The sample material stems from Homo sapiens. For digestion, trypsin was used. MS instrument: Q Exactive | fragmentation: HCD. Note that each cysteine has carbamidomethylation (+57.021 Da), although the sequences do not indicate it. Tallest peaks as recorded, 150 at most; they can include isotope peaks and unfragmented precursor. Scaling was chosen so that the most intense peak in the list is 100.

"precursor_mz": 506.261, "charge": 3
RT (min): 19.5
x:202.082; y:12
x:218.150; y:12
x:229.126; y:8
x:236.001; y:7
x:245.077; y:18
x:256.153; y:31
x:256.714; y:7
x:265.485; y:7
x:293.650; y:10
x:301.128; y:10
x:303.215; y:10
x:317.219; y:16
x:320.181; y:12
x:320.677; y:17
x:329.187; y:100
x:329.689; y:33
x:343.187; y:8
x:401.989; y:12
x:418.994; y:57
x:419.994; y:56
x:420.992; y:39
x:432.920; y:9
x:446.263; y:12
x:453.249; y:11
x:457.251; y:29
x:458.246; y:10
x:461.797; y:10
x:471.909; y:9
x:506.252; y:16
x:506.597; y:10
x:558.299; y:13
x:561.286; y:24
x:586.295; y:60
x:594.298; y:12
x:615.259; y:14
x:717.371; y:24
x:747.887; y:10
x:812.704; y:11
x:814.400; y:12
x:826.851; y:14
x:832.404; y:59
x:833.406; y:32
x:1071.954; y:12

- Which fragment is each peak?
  {"586.295": "b5", "832.404": "y8", "833.406": "y8+i", "457.251": "b4", "561.286": "y5", "717.371": "y7", "317.219": "y3", "558.299": "a5", "446.263": "y4", "814.400": "y8-H2O", "218.150": "y2", "293.650": "b5^2", "229.126": "b4^2", "343.187": "b6^2"}

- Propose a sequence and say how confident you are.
  RKGDEVDGVDEVAK
Confidence: 0.99

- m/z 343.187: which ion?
  m/z 343.187 is labelled b6^2, which refers to the first 6 residues (RKGDEV), charge 2+.

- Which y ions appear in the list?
  y2, y3, y4, y5, y7 and y8.